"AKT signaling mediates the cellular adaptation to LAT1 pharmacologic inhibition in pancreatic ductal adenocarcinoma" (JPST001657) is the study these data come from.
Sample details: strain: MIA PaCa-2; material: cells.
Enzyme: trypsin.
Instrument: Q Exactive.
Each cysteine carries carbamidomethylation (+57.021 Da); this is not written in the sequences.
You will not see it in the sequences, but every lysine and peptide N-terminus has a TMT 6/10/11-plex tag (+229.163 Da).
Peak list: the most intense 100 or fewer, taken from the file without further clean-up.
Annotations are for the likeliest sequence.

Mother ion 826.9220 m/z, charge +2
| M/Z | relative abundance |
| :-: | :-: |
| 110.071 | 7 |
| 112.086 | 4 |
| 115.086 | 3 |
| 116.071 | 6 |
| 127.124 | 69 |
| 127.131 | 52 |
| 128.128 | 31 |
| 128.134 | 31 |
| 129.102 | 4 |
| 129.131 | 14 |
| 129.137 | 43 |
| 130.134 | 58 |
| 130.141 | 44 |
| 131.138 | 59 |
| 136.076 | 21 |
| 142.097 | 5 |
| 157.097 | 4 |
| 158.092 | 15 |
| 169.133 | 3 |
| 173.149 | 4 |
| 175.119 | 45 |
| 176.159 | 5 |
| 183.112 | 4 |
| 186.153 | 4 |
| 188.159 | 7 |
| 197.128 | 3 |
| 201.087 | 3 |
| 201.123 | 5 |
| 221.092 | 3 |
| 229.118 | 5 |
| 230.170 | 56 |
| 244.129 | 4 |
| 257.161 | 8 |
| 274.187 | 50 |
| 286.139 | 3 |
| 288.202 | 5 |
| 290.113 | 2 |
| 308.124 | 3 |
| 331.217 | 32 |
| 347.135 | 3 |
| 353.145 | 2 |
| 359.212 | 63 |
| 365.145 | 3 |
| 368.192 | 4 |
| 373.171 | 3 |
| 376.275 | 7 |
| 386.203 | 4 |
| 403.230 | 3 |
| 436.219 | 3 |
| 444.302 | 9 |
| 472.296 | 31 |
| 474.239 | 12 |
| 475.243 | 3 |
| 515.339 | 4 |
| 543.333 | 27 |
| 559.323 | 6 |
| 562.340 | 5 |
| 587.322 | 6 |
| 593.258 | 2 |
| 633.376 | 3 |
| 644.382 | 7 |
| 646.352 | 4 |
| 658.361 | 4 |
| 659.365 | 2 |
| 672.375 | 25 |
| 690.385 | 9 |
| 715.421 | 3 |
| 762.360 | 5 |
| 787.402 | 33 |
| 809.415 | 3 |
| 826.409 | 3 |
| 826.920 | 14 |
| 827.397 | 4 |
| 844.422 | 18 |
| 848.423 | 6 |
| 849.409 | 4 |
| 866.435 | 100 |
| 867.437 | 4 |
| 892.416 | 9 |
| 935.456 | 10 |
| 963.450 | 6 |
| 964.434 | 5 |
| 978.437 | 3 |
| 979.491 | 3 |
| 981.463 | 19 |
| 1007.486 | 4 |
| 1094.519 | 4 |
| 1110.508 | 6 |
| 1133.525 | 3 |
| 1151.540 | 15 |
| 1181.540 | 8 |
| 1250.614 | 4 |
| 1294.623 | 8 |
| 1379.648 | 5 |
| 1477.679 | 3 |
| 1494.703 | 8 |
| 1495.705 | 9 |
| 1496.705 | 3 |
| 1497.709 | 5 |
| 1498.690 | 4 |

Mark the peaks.
112.086 [immonium R-NH3]; 127.124 [reporter ion]; 127.131 [reporter ion]; 128.128 [reporter ion]; 128.134 [reporter ion]; 129.102 [int. GV-CO]; 129.131 [reporter ion]; 129.137 [reporter ion]; 130.134 [reporter ion]; 130.141 [reporter ion]; 131.138 [reporter ion]; 136.076 [immonium Y]; 157.097 [int. GV]; 158.092 [y1-NH3]; 175.119 [y1]; 201.087 [int. AE]; 201.123 [int. VE-CO]; 221.092 [int. GY]; 229.118 [int. VE]; 230.170 [whole tag]; 244.129 [int. SGV]; 257.161 [y2-NH3]; 274.187 [y2]; 286.139 [int. GVE]; 290.113 [int. GYS-H2O]; 308.124 [int. GYS]; 331.217 [a1]; 359.212 [b1]; 365.145 [int. GYSG]; 373.171 [int. SGVE]; 386.203 [y3-NH3]; 403.230 [y3]; 444.302 [a2]; 472.296 [b2]; 515.339 [a3]; 543.333 [b3]; 559.323 [y5]; 644.382 [a4]; 646.352 [y6]; 672.375 [b4]; 787.402 [b5]; 809.415 [y7]; 826.920 [parent++]; 844.422 [b6]; 848.423 [y8-H2O]; 849.409 [y8-NH3]; 866.435 [y8]; 867.437 [y8 isotope]; 963.450 [y9-H2O]; 964.434 [y9-NH3]; 979.491 [a7]; 981.463 [y9]; 1007.486 [b7]; 1094.519 [b8]; 1110.508 [y10]; 1133.525 [b9-H2O]; 1151.540 [b9]; 1181.540 [y11]; 1250.614 [b10]; 1294.623 [y12]; 1379.648 [b11]

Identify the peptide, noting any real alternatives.
#1 ELAEDGYSGVEVR - high, 99%

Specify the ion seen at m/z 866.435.
m/z 866.435, ion y8, the last 8 residues (GYSGVEVR), charge 1+.

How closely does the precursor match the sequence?
Using the theoretical m/z of 826.9201, one obtains an error of +2.3 ppm.

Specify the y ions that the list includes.
y1, y2, y3, y5, y6, y7, y8, y9, y10, y11 and y12.